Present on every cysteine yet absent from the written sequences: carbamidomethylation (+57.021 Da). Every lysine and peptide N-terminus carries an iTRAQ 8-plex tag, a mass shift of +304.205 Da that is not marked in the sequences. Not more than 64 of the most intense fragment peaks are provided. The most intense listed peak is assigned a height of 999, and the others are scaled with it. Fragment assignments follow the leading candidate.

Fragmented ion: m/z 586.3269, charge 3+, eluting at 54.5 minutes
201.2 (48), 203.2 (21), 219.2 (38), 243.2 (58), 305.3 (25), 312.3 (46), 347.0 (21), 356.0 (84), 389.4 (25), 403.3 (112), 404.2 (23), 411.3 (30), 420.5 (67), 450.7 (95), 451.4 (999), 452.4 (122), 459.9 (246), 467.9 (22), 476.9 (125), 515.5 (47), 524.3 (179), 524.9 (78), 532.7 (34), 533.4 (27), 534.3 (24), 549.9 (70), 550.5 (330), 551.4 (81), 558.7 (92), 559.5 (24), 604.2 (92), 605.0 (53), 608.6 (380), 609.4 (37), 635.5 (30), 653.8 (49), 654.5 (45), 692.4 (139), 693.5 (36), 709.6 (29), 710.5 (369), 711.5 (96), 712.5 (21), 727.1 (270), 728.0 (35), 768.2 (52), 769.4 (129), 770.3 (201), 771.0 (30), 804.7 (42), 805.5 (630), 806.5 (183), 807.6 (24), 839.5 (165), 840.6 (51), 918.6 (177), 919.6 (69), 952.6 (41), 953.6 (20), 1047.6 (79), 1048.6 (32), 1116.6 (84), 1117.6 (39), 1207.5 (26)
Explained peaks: 451.4 -> y1, 805.5 -> b5, 710.5 -> y3, 550.5 -> y2, 459.9 -> b6++, 806.5 -> b5 iso1, 524.3 -> b7++ or y6-H2O++, 918.6 -> b6, 839.5 -> y4, 692.4 -> b4, 476.9 -> y5++, 452.4 -> y1 iso1, 403.3 -> b5++, 711.5 -> y3 iso1, 604.2 -> b8++ or y8-NH3++, 356.0 -> y3++, 551.4 -> y2 iso1, 1047.6 -> b7, 919.6 -> b6 iso1, 840.6 -> y4 iso1, 515.5 -> b7-H2O++, 952.6 -> y5, 1048.6 -> b7 iso1, 635.5 -> b3, 953.6 -> y5 iso1
Peptide call: DNTGILECVK
Probability: 99%
Competing matches: n/a
Formula: C61[13C]14H129N19[15N]2O24S; Explained intensity: 65%; Cleavages seen: 7 of 9; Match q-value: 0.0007; Protein: Mitochondrial outer membrane protein SLC25A46 (Slc25a46, Q5EB62); Residues the ladder does not order: D1-T3

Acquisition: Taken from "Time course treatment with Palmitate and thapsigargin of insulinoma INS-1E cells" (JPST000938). The sample was prepared from Rattus rattus. Sample details: material: INS-1E insulinoma cells; strain: INS-1E. Protease used: trypsin. Fragment spectra were generated by CID and measured on LTQ Orbitrap Velos. Fragment m/z values are accurate only to about 0.5.